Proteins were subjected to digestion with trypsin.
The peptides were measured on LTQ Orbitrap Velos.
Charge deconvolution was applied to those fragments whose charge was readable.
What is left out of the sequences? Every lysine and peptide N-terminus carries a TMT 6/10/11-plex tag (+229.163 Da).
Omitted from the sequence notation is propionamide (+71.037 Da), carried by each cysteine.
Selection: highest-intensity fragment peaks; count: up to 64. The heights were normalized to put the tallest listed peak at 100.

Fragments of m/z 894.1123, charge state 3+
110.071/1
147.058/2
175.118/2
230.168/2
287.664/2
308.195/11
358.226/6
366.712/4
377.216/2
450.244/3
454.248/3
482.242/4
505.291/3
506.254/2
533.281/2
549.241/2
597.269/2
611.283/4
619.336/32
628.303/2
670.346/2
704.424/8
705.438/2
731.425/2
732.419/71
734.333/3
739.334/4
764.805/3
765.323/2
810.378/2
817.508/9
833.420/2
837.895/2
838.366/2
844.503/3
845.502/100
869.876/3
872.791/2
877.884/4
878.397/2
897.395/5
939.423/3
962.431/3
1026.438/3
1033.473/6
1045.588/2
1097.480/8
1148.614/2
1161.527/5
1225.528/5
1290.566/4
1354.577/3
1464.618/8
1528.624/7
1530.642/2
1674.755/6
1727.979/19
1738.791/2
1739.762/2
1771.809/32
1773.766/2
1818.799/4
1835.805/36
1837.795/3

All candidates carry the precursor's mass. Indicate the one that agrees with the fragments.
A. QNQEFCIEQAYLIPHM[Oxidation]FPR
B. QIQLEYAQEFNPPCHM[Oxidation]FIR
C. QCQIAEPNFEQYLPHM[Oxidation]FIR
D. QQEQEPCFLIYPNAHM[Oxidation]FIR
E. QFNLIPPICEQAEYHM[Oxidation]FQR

E
b and y ions matched to peaks: 2 for A, 3 for B, 2 for C, 2 for D and 18 for E.

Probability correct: 99%
Ion assignments: immonium H = 110.071, y1 = 175.118, cleaved tag = 230.168, int IPP = 308.195, b1 = 358.226, y3 = 450.244, int PPIC = 482.242, b2 = 505.291, y4-CH4SO = 533.281, y8++ = 549.241, y4 = 597.269, int PPICE = 611.283, b3 = 619.336, a4 = 704.424, b4 = 732.419, y5 = 734.333, int PPICEQ = 739.334, y11++ = 764.805, a5 = 817.508, b5 = 845.502, y13++ = 869.876, y6 = 897.395, y7 = 1026.438, y8-CH4SO = 1033.473, y8 = 1097.480, y9-CH4SO = 1161.527, y9 = 1225.528, y10 = 1354.577, y11-CH4SO = 1464.618, y11 = 1528.624, y13-CH4SO = 1674.755, y14-CH4SO = 1771.809, y14-NH3 = 1818.799, y14 = 1835.805